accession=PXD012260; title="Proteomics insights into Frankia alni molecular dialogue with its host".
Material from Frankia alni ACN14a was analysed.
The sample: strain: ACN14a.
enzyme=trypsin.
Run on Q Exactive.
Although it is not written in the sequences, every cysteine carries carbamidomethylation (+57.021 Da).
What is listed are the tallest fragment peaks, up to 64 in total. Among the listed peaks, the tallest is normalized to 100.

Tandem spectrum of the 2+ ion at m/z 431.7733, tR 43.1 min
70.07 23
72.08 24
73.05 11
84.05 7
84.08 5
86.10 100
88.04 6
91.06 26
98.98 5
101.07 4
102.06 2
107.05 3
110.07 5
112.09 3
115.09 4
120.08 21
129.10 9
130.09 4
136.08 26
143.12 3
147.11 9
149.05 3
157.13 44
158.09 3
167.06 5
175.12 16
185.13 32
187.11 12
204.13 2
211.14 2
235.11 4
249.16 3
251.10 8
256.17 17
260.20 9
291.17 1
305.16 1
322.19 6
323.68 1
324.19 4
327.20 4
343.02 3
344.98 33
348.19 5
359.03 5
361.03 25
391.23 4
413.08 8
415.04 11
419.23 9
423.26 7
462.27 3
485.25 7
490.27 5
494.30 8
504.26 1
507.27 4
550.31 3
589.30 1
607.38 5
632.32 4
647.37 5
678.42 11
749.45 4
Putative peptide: LAALAYIK
Est. probability: 99%
Close rivals: nothing close
Modified residues: none
Precursor mass error: -0.4 ppm
Share of listed intensity explained: 48%
Protein: Terpene synthase (FRAAL6507, Q0RBQ4)
Taxon: Frankia alni
Precursor neutral mass: 861.532 Da
Residues the ladder does not order: none
Peaks accounted for: [(84.08, "imm(K-NH3)"), (86.10, "imm(L/I)"), (129.10, "y1-H2O"), (130.09, "y1-NH3"), (136.08, "imm(Y)"), (147.11, "y1"), (157.13, "a2"), (185.13, "b2"), (235.11, "int. AY"), (256.17, "b3"), (260.20, "y2"), (327.20, "int. AALA"), (348.19, "int. LAY"), (419.23, "int. ALAY"), (423.26, "y3"), (494.30, "y4"), (607.38, "y5"), (678.42, "y6"), (749.45, "y7")]